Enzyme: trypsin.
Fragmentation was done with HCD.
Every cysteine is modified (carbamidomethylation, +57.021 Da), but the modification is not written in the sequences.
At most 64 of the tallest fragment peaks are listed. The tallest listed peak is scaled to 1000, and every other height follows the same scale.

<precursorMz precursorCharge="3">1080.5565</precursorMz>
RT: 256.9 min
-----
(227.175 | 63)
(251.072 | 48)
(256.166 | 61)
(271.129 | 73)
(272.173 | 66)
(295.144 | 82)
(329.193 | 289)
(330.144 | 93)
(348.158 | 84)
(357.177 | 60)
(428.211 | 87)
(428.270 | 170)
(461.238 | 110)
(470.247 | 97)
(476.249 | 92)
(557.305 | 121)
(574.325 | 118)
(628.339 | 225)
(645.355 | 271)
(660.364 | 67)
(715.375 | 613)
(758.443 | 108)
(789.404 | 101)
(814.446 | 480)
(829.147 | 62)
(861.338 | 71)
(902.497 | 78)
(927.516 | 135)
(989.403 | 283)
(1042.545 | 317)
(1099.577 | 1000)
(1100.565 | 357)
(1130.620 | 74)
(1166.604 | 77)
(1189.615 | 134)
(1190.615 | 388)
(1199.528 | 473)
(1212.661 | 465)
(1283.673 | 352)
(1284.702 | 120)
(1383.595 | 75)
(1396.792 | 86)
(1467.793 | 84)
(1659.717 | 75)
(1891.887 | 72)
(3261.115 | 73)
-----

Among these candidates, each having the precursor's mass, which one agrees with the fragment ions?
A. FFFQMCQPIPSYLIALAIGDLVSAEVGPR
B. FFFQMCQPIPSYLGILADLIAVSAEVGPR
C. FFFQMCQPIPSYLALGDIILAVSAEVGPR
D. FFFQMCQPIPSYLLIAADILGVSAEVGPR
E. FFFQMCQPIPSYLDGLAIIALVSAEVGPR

A fits best. Matched b and y ions: 19 for A, 12 for B, 13 for C, 15 for D and 13 for E.

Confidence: 0.99
Labelled peaks:
| m/z | ion |
|---|---|
| 227.175 | internal LI |
| 256.166 | internal ALA |
| 272.173 | y2 |
| 295.144 | b2 |
| 329.193 | y3 |
| 330.144 | internal PSY-H2O |
| 348.158 | internal PSY |
| 357.177 | internal AIGD |
| 428.270 | y4 |
| 461.238 | internal IPSY |
| 557.305 | y5 |
| 574.325 | internal PSYLI |
| 628.339 | y6 |
| 715.375 | y7 |
| 814.446 | y8 |
| 861.338 | b6 |
| 927.516 | y9 |
| 989.403 | b7 |
| 1042.545 | y10 |
| 1099.577 | y11 |
| 1199.528 | b9 |
| 1212.661 | y12 |
| 1283.673 | y13 |
| 1383.595 | b11 |
| 1396.792 | y14 |
| 1467.793 | y15 |